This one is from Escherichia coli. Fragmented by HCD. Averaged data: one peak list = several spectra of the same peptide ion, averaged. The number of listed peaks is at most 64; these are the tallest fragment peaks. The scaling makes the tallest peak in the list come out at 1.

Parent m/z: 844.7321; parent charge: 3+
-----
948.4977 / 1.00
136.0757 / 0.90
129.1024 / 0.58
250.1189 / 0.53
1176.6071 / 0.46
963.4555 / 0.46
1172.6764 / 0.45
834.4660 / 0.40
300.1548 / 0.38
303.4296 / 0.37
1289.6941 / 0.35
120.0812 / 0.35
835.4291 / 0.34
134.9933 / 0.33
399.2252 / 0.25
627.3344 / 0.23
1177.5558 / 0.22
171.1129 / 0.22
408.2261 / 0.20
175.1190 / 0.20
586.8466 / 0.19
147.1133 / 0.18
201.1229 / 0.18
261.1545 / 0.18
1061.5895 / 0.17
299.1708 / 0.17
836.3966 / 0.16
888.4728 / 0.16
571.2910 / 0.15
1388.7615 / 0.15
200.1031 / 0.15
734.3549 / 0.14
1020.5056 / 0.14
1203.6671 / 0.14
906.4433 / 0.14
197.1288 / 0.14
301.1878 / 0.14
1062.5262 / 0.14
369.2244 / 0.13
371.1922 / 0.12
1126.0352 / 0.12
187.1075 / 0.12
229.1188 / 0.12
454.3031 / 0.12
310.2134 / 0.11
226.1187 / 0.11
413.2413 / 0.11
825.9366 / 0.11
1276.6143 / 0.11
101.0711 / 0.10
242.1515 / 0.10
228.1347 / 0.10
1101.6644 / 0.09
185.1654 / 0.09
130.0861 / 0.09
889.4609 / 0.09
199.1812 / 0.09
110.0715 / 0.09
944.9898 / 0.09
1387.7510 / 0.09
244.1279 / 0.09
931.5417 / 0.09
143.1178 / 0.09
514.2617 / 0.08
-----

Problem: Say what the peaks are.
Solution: immonium F 120.0812; y1-H2O 129.1024; y1-NH3 130.0861; immonium Y 136.0757; y1 147.1133; internal VGA 228.1347; y2-NH3 244.1279; y2 261.1545; internal VDVG 371.1922; y3 408.2261; y4 571.2910; y5 734.3549; y15-H2O^2 888.4728; y7 906.4433; y8 963.4555; y9 1062.5262; y19-NH3^2 1126.0352; y10 1177.5558; y11 1276.6143

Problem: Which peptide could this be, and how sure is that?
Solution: {"TYDDEDLLKYVDVGATYYFNK": 0.99}